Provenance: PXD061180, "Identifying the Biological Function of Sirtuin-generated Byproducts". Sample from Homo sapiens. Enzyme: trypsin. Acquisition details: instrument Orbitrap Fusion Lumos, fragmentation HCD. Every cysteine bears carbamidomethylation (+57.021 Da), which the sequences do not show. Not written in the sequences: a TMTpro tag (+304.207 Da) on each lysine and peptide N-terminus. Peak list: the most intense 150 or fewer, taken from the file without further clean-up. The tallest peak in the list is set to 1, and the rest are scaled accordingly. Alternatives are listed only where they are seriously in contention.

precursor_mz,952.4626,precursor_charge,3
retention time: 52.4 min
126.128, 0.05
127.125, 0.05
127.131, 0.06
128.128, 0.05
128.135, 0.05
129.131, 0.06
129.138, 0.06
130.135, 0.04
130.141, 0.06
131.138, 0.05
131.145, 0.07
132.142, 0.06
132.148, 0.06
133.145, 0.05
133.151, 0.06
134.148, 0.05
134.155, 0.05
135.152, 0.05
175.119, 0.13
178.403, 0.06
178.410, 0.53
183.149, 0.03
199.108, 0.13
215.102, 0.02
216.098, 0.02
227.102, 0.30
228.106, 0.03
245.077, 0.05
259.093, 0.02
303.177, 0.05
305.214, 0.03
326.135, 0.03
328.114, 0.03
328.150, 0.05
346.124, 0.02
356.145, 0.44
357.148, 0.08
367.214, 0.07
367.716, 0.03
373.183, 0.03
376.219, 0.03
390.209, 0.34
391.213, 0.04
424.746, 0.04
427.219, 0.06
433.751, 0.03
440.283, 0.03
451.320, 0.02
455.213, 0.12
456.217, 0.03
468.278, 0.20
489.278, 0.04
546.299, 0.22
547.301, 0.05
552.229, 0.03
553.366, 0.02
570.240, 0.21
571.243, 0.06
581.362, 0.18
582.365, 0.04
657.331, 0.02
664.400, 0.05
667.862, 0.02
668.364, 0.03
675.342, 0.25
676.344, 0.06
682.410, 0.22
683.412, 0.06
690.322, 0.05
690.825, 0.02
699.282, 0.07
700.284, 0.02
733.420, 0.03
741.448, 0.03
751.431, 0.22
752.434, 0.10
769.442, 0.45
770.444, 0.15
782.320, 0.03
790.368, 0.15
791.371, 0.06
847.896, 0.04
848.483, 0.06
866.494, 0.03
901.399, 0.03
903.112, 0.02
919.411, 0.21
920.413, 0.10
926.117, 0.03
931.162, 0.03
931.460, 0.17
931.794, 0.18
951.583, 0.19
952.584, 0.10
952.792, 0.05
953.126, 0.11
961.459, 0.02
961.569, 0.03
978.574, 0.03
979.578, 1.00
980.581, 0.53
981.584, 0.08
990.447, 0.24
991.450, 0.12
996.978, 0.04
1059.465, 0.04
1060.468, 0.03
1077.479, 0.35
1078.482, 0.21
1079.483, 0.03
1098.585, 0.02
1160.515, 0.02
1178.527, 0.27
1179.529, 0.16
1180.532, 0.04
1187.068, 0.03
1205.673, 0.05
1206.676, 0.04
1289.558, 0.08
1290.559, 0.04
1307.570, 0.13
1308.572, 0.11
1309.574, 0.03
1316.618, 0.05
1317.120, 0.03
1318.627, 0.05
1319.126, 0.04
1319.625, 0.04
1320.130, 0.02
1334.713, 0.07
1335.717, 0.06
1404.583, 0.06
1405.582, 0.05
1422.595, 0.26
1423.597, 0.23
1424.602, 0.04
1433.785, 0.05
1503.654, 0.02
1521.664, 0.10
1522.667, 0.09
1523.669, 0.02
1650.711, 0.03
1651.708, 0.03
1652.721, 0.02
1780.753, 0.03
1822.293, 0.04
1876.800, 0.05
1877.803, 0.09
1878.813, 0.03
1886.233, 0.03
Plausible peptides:
1. YLTSPLPEEVDETSAEDEGVSQR [0.99]
Calculated mass: 2854.3681 Da
Precursor mass error: -0.7 ppm
Backbone bonds with an ion: 21 of 22
Organism: Homo sapiens
Residues whose order the peaks leave open: P7-E8
Fragment assignments:
reporter	126.128
reporter	127.125
reporter	127.131
reporter	128.128
reporter	128.135
reporter	129.131
reporter	129.138
reporter	130.135
reporter	130.141
reporter	131.138
reporter	131.145
reporter	132.142
reporter	132.148
reporter	133.145
reporter	133.151
reporter	134.148
reporter	134.155
reporter	135.152
y1	175.119
int. PE-CO	199.108
int. VD	215.102
int. SQ	216.098
int. PE	227.102
int. PE M+1	228.106
int. DE	245.077
int. EE	259.093
y2	303.177
tag ion	305.214
int. DET-H2O	328.114
int. DET	346.124
int. PEE	356.145
int. PEE M+1	357.148
y3-NH3	373.183
y3	390.209
y3 M+1	391.213
a1	440.283
int. PEEV	455.213
int. PEEV M+1	456.217
b1	468.278
y4	489.278
y5	546.299
y5 M+1	547.301
a2	553.366
int. PEEVD	570.240
int. PEEVD M+1	571.243
b2	581.362
b2 M+1	582.365
y6-H2O	657.331
b3-H2O	664.400
y6	675.342
y6 M+1	676.344
b3	682.410
b3 M+1	683.412
int. PEEVDE	699.282
int. PEEVDE M+1	700.284
a4	741.448
b4-H2O	751.431
b4-H2O M+1	752.434
b4	769.442
b4 M+1	770.444
y7	790.368
y7 M+1	791.371
b5-H2O	848.483
b5	866.494
y8-H2O	901.399
y8	919.411
y8 M+1	920.413
a6	951.583
a6 M+1	952.584
b6-H2O	961.569
b6	979.578
b6 M+1	980.581
b6 M+2	981.584
y9	990.447
y9 M+1	991.450
y10-H2O	1059.465
y10-H2O M+1	1060.468
y10	1077.479
y10 M+1	1078.482
y10 M+2	1079.483
y11-H2O	1160.515
y11	1178.527
y11 M+1	1179.529
y11 M+2	1180.532
b8	1205.673
b8 M+1	1206.676
y12-H2O	1289.558
y12-H2O M+1	1290.559
y12	1307.570
y12 M+1	1308.572
y12 M+2	1309.574
b9	1334.713
b9 M+1	1335.717
y13-H2O	1404.583
y13-H2O M+1	1405.582
y13	1422.595
y13 M+1	1423.597
y13 M+2	1424.602
b10	1433.785
y14-H2O	1503.654
y14	1521.664
y14 M+1	1522.667
y14 M+2	1523.669
y15	1650.711
y15 M+1	1651.708
y15 M+2	1652.721
y17	1876.800
y17 M+1	1877.803
y17 M+2	1878.813